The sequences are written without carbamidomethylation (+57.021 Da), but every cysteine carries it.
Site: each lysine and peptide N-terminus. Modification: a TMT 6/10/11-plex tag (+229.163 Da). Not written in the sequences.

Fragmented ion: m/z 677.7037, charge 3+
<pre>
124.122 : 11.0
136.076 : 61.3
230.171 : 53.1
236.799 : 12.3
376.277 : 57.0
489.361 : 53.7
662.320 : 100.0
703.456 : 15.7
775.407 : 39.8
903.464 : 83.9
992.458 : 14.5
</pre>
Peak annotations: 376.277 y1; 489.361 y2; 703.456 y4; 662.320 b4; 775.407 b5; 903.464 b6; 136.076 imm Y; 230.171 intact tag
Putative peptide: TDTDLQYVYDVLK 0.99
Modifications: only the fixed ones | Elemental formula: C87[13C]8H149N17[15N]2O29 | Monoisotopic mass: 2030.0978 Da | Precursor error: -4.2 ppm | Share of listed intensity explained: 92% | Bond coverage: 6 of 12 | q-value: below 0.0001 | Precursor neutral mass: 2030.089 Da | Residues whose order the peaks leave open: T1-D4, Y7-Y9, D10-V11

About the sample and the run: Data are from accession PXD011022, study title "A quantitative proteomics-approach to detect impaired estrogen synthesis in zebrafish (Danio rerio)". Sample origin: Danio rerio. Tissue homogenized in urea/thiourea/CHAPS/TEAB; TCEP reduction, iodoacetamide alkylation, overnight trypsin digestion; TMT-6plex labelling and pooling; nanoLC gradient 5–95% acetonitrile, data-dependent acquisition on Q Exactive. Recorded for this sample: material: testis; time: 21 days exposure. The protein sample was treated with trypsin for digestion. Tandem mass spectra were obtained on Q Exactive.